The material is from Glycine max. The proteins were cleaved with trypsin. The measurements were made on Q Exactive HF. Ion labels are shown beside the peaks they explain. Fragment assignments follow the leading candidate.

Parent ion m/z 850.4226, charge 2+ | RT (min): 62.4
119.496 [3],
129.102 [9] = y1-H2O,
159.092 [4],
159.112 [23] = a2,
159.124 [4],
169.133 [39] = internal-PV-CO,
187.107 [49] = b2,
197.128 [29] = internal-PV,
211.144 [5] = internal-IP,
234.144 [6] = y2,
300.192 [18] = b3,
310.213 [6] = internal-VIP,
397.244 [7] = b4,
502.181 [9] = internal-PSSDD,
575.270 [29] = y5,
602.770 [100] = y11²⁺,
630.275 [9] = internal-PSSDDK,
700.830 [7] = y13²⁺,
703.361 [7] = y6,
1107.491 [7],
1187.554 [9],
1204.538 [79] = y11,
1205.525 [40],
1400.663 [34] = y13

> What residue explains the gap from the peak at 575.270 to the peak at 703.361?
The distance between the peaks is 128.091, which fits the residue mass of lysine (K), 128.095.

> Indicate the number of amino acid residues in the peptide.
16 residues long.

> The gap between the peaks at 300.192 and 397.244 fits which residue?
The spacing of 97.052 matches proline (P), whose residue mass is 97.053.

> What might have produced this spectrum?
- SVIPVPSSDDKPDESK	confident, 99%

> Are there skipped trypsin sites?
It has none.

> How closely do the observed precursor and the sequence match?
Theoretical m/z = 850.4229, thus error = -0.3 ppm.